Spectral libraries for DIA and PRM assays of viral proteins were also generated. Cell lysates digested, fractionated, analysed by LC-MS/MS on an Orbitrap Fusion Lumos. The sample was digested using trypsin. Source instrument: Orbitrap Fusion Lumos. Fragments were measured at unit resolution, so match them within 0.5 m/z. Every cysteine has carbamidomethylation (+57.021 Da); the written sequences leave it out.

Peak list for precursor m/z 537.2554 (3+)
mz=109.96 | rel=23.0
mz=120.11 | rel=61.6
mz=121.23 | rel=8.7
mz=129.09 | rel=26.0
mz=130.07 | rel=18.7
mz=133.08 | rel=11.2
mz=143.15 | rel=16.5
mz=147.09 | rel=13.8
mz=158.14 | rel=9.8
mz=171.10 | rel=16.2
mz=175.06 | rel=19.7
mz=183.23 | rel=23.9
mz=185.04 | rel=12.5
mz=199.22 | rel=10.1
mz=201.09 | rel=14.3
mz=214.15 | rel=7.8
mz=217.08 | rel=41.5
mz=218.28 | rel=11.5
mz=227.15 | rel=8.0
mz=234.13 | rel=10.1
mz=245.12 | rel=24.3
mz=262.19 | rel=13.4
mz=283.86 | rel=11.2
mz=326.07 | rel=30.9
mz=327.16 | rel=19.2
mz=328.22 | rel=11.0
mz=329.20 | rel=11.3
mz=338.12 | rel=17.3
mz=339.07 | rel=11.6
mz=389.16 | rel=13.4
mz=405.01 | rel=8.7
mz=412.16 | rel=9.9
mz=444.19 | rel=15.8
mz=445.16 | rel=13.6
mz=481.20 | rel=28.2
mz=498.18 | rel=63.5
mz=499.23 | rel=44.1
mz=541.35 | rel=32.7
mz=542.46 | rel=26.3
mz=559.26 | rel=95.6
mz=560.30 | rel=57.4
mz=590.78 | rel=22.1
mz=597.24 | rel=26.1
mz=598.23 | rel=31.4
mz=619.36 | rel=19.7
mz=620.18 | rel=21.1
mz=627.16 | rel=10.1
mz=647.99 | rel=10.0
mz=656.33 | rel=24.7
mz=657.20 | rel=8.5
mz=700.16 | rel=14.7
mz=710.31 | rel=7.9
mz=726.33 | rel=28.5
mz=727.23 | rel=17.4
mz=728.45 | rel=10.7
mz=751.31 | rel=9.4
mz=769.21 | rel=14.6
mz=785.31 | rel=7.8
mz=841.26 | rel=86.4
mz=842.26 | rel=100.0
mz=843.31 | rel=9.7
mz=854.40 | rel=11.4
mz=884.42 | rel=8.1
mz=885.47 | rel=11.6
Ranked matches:
- KTDVDPLDEVCYR, 99%
Calculated mass: 1608.7454 Da | Bond coverage: 9 of 12 | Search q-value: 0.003
Ion assignments:
559.26	b5
841.26	y6
498.18	y3
726.33	y5
481.20	y3-NH3
597.24	y4
656.33	b6
175.06	y1
727.23	y5 isotope
338.12	y2
444.19	b4
657.20	b6 isotope
884.42	b8